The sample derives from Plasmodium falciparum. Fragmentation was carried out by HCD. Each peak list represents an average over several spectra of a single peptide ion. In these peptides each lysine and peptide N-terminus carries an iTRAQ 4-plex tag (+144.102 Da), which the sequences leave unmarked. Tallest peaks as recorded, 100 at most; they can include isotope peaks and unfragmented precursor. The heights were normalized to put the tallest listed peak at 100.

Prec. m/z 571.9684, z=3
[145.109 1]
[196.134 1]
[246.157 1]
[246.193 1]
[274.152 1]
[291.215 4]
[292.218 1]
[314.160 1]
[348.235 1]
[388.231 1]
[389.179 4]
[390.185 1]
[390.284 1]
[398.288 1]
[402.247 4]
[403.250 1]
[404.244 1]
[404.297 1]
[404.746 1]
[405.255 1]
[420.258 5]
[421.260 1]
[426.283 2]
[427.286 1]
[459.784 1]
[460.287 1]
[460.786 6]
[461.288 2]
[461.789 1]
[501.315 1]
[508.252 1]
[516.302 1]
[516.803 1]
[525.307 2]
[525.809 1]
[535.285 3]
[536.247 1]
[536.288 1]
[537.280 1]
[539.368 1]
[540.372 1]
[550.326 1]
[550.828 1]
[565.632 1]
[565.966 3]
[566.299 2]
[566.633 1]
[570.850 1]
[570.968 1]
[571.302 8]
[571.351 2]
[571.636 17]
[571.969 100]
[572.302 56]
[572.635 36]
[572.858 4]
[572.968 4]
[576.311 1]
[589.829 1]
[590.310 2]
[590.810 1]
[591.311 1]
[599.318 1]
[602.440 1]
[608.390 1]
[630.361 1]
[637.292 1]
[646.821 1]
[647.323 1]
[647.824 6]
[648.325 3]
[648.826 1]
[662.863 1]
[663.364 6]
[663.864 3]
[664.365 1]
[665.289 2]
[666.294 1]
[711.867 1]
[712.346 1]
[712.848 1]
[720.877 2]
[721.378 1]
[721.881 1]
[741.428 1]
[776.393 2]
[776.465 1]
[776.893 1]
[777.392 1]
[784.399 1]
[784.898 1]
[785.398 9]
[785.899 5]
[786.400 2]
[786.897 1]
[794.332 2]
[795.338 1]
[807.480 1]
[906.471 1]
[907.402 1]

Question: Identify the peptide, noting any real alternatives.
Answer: EDFEELKDEK - 0.99

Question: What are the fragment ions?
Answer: whole tag at 145.109; a1 at 246.157; b1 at 274.152; y1 at 291.215; y1+i at 292.218; int. KD at 388.231; b2 at 389.179; b2+i at 390.185; y2-H2O at 402.247; y2-H2O+i at 403.250; y4²⁺ at 404.244; y4²⁺+i at 404.746; y4²⁺+2i at 405.255; y2 at 420.258; y2+i at 421.260; y5²⁺ at 460.786; y5²⁺+i at 461.288; y5²⁺+2i at 461.789; int. LKD at 501.315; a3 at 508.252; y6-H2O²⁺ at 516.302; y6-H2O²⁺+i at 516.803; y6²⁺ at 525.307; y6²⁺+i at 525.809; y3 at 535.285; b3 at 536.247; y3+i at 536.288; precursor-H2O³⁺ at 565.966; precursor-H2O³⁺+i at 566.299; precursor-H2O³⁺+2i at 566.633; precursor³⁺ at 571.969; precursor³⁺+i at 572.302; precursor³⁺+2i at 572.635; precursor³⁺+3i at 572.968; y7²⁺ at 589.829; b7²⁺ at 590.310; b7²⁺+i at 590.810; b7²⁺+2i at 591.311; int. ELKD at 630.361; a4 at 637.292; b8²⁺ at 647.824; b8²⁺+i at 648.325; b8²⁺+2i at 648.826; y8²⁺ at 663.364; y8²⁺+i at 663.864; y8²⁺+2i at 664.365; b4 at 665.289; b4+i at 666.294; y9-H2O²⁺ at 711.867; b9²⁺ at 712.346; b9²⁺+i at 712.848; y9²⁺ at 720.877; y9²⁺+i at 721.378; y9²⁺+2i at 721.881; b5 at 794.332; b5+i at 795.338; y4 at 807.480

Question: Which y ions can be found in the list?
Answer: y1, y2, y3, y4, y5, y6, y7, y8 and y9.

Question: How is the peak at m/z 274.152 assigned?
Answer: m/z 274.152 is labelled b1, which refers to the first residue (E), charge 1+.

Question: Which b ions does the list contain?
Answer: b1, b2, b3, b4, b5, b7, b8 and b9.